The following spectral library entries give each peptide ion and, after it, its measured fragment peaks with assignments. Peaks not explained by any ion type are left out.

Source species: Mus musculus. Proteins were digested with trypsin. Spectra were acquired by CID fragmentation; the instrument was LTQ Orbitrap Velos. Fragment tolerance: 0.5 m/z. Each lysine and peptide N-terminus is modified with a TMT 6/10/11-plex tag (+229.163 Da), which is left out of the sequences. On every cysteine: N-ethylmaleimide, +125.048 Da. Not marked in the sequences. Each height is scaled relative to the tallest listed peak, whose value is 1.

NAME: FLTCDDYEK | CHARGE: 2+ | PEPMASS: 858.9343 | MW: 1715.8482
349.3 = 0.10 (a1)
376.3 = 0.28 (y1)
377.3 = 0.28 (b1)
490.3 = 0.21 (b2)
505.3 = 0.08 (y2)
591.4 = 0.14 (b3)
668.3 = 0.95 (y3)
669.4 = 0.20 (y3 iso1)
783.4 = 0.60 (y4)
784.3 = 0.10 (y4 iso1)
801.4 = 0.30 (b4-18)
850.0 = 0.30 (precursor-18^2+)
898.5 = 0.10 (y5)
934.4 = 0.67 (b5)
935.3 = 0.15 (b5 iso1)
1049.4 = 1.00 (b6)
1050.5 = 0.13 (b6 iso1)
1126.5 = 0.28 (y6)
1212.5 = 0.10 (b7)
1227.4 = 0.52 (y7)
1228.5 = 0.08 (y7 iso1)
1340.5 = 0.35 (y8)
1341.5 = 0.41 (b8)
1342.5 = 0.10 (b8 iso1)
Certainty: 0.99

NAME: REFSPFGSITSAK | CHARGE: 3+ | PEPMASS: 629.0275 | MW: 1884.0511
376.2 = 0.28 (y1)
447.3 = 0.37 (y2)
526.0 = 0.13 (b7^2+)
534.3 = 0.62 (y3)
535.4 = 0.22 (y3 iso1)
569.6 = 1.00 (b8^2+)
612.4 = 0.54 (y10^2+)
623.3 = 0.29 (precursor-18^3+)
635.4 = 0.43 (y4)
667.6 = 0.19 (b10-18^2+)
676.6 = 0.56 (b10^2+)
741.6 = 0.10 (y12-18^2+)
755.7 = 0.12 (b12^2+)
Certainty: 0.99

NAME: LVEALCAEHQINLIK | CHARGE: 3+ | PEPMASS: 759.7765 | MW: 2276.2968
376.3 = 0.40 (y1)
489.4 = 0.43 (y2)
548.1 = 0.30 (y7^2+)
602.5 = 0.26 (y3)
642.5 = 0.18 (b4)
661.1 = 0.56 (b9^2+)
716.5 = 0.87 (y4)
717.5 = 0.50 (y4 iso1)
724.8 = 1.00 (b10^2+)
754.1 = 0.21 (precursor-18^3+)
781.7 = 0.66 (b11^2+)
829.6 = 0.75 (y5)
830.6 = 0.51 (y5 iso1)
838.7 = 0.57 (b12^2+)
895.3 = 0.96 (b13^2+)
951.8 = 0.38 (b14^2+)
957.6 = 0.31 (y6)
1183.6 = 0.49 (b8)
1184.6 = 0.31 (b8 iso1)
Certainty: 0.99

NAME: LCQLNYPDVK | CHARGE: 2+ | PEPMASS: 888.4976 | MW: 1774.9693
343.2 = 0.13 (b1)
376.2 = 0.22 (y1)
475.3 = 1.00 (y2)
476.3 = 0.32 (y2 iso1)
687.4 = 0.58 (y4)
699.5 = 0.15 (b3)
812.4 = 0.20 (b4)
850.5 = 0.16 (y5)
880.3 = 0.52 (precursor-17^2+)
926.5 = 0.24 (b5)
964.5 = 0.20 (y6)
1089.5 = 0.37 (b6)
1301.5 = 0.32 (b8)
Certainty: 0.99